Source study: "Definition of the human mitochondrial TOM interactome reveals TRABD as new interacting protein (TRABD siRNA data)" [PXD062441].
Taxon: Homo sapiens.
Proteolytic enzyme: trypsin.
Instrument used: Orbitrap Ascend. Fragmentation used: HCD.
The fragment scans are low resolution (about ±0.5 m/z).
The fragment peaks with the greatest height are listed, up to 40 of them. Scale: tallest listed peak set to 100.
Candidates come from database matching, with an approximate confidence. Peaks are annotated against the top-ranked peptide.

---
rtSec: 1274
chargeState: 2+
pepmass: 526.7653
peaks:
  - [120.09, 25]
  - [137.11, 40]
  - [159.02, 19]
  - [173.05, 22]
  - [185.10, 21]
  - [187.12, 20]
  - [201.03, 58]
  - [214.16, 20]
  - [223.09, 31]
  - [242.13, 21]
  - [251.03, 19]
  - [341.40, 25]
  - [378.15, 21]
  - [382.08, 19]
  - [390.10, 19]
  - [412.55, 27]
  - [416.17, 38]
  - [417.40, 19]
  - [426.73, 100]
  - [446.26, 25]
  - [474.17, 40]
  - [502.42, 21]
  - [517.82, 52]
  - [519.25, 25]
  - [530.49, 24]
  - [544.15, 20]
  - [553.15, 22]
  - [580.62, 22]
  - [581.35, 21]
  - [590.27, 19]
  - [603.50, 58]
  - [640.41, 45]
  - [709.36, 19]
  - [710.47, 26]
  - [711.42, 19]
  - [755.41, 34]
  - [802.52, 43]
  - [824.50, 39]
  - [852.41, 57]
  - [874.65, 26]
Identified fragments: y8^2+ (426.73), b2 (201.03), y8 (852.41), parent-18^2+ (517.82), y6 (640.41), y1-18 (137.11), y7 (755.41), Imm-F (120.09), y4 (446.26), a2 (173.05), y7^2+ or b7^2+ (378.15), y2 (242.13)
Candidates:
1. LSPDGHFGSK[Label:13C(6)15N(2)] (0.99)
Modifications: a heavy SILAC label on K10; Molecular formula: C40[13C]6H69N11[15N]2O15; Calculated monoisotopic mass: 1051.5178 Da; Precursor mass error: -1.7 ppm; Matched intensity: 41%; Backbone bonds with an ion: 5 of 9; Source protein: Nuclear protein localization protein 4 homolog (NPLOC4, Q8TAT6); Protein positions: 357-366; Protein's organism: Homo sapiens; Order not shown by the fragments: L1-S2, G5-H6, F7-G8, S9-K10